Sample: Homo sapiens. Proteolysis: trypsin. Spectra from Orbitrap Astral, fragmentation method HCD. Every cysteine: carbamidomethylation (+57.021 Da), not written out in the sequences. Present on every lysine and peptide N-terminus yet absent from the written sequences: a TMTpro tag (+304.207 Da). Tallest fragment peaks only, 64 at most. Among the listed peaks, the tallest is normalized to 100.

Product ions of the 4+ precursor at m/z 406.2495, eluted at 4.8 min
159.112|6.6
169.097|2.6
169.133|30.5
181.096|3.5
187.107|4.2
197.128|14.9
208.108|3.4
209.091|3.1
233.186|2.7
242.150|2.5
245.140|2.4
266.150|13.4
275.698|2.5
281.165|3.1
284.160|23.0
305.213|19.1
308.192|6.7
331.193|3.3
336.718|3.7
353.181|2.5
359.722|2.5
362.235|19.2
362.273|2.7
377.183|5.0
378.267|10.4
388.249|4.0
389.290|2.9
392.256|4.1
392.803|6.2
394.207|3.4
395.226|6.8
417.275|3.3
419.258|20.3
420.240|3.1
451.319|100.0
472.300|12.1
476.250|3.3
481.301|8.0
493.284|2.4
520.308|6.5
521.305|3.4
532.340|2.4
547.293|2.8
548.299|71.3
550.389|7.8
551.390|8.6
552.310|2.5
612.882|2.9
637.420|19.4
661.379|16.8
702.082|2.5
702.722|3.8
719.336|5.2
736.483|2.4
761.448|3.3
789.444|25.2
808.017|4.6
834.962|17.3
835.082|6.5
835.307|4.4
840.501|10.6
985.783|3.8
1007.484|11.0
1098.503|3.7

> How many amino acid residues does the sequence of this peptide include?
10 amino acid residues.

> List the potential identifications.
  GGEIQPVSVK (0.99)

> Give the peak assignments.
159.112 -> internal VS-CO, 169.097 -> internal VS-H2O, 169.133 -> internal PV-CO, 187.107 -> internal VS, 197.128 -> internal PV, 242.150 -> internal IQ, 266.150 -> internal PVS-H2O, 275.698 -> y2(2+), 284.160 -> internal PVS, 305.213 -> intact tag, 362.235 -> b1, 417.275 -> y5(2+), 419.258 -> b2, 451.319 -> y1, 472.300 -> y6-H2O(2+), 481.301 -> y6(2+), 520.308 -> a3, 548.299 -> b3, 550.389 -> y2, 637.420 -> y3, 661.379 -> b4, 736.483 -> y4, 761.448 -> a5, 789.444 -> b5

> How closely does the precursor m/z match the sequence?
The m/z should be 406.2497 in theory, so the error is -0.4 ppm.